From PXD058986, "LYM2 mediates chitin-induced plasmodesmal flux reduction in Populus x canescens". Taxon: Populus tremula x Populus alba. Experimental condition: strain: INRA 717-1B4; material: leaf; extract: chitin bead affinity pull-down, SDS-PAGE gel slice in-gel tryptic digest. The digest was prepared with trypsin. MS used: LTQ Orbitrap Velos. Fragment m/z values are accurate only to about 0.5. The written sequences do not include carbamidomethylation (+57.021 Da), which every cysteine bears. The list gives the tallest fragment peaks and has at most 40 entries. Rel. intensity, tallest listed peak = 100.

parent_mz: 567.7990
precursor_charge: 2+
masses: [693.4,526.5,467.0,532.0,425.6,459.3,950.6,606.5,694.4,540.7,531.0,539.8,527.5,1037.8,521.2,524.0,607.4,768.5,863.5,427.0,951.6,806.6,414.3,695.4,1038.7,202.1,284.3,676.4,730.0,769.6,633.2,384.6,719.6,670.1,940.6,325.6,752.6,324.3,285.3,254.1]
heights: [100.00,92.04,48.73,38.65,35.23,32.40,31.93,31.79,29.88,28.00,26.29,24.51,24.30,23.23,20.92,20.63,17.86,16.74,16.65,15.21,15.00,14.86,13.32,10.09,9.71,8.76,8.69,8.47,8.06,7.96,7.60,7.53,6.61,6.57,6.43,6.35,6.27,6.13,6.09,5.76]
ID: PSSGLSFGNIR
Confidence: firm, 99%
Alternatives: none
Elemental formula: C49H79N15O16 | Calculated monoisotopic mass: 1133.5829 Da | Precursor error: +0.5 ppm | Intensity explained: 45% | Backbone bonds with an ion: 7 of 10 | Neutral mass: 1133.583 Da | Stretches of unproven order: G8-R11
Assigned peaks: 254.1 [b3-H2O+], 414.3 [a5+], 459.3 [y4+], 467.0 [y9-H2O++], 606.5 [y5+], 676.4 [b7+], 693.4 [y6+], 694.4 [y6+ 13C], 806.6 [y7+], 863.5 [y8+], 950.6 [y9+], 951.6 [y9+ 13C], 1037.8 [y10+], 1038.7 [y10+ 13C]